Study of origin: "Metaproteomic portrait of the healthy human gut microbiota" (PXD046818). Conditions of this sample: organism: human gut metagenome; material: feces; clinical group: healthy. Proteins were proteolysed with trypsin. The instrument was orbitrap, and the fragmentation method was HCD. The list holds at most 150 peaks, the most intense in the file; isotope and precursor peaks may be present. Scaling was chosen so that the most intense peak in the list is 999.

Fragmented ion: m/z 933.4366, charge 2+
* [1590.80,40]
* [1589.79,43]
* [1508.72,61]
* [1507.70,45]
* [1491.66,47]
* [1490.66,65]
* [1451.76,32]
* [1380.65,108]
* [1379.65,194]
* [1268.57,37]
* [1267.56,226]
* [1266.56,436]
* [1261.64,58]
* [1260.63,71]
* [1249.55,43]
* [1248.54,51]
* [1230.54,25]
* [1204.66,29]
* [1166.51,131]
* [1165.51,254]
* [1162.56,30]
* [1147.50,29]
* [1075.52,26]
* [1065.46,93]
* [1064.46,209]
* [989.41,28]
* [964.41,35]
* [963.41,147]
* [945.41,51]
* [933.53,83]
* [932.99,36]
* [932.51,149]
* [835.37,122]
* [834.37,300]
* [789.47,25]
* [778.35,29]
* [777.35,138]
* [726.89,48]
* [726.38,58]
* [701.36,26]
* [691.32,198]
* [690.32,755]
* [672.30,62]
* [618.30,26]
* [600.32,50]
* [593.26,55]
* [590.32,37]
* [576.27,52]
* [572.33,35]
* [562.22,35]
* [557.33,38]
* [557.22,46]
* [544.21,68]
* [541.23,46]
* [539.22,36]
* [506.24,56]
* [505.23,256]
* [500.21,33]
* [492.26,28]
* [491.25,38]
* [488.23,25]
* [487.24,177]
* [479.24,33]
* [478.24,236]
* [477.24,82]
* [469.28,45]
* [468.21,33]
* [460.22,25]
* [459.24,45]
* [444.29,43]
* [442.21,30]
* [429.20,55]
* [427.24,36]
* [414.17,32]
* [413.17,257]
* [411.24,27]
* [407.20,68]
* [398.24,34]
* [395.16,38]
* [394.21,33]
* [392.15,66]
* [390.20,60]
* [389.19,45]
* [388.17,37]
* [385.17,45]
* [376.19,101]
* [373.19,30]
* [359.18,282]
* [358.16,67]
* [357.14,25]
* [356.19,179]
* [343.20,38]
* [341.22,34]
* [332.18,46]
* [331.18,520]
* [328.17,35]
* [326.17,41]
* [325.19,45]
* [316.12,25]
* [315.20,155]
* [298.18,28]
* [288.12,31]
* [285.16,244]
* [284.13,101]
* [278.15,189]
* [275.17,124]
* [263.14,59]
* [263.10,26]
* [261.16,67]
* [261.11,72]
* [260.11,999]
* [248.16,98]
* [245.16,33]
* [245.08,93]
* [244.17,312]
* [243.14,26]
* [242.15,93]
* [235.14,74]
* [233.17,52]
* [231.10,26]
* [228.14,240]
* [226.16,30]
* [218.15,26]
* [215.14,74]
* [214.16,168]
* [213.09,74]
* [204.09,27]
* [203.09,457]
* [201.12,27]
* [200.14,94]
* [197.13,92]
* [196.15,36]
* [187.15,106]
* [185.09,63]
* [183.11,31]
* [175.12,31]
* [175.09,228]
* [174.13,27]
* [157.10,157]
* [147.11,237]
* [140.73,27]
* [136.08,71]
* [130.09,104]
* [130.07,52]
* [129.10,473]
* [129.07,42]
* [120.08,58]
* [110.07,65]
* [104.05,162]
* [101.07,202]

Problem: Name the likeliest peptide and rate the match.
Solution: MAGVQITTTEGSPDAEMK (prob. 99%)

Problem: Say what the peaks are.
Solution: b3 260.11 | y6 690.32 | a4 331.18 | y1-H2O 129.10 | b2 203.09 | y12 1266.56 | y8 834.37 | b4 359.18 | internal PDAE 413.17 | y11 1165.51 | internal GVQ 285.16 | internal VQ 228.14 | y1 147.11 | y4 478.24 | a2 175.09 | y12 13C 1267.56 | y10 1064.46 | Q immonium 101.07 | y6 13C 691.32 | y13 1379.65 | y2 278.15 | internal AGVQ 356.19 | b5 487.24 | internal QI-CO 214.16 | M immonium 104.05 | internal GV 157.10 | y9 963.41 | y7 777.35 | y8 13C 835.37 | y13 13C 1380.65 | internal IT-CO 187.15 | y1-NH3 130.09 | internal PDA 284.13 | internal VQ-CO 200.14 | internal QI 242.15 | y10 13C 1065.46 | internal IT-H2O 197.13 | internal PD 213.09 | internal IT 215.14 | b3 13C 261.11 | y3 407.20 | internal PDAEM 544.21 | internal SP 185.09 | y6-H2O 672.30 | y5 593.26 | y12-H2O 1248.54 | y9-H2O 945.41 | b6 600.32 | a4 13C 332.18 | y14 1507.70 | internal QIT-H2O 325.19 | a5 459.24 | y3-H2O 389.19 | y12-H2O 13C 1249.55 | internal AG 129.07 | internal QIT 343.20 | y12 13C2 1268.57 | y9 13C 964.41 | internal GVQI 398.24 | y4 13C 479.24 | internal PDAE 13C 414.17 | internal TEG 288.12 | y7 13C 778.35 | y11-H2O 1147.50 | b2 13C 204.09 | b7 701.36 | internal TE 231.10 | internal GSPD 357.14 | b5 13C 488.23 | internal DAE 316.12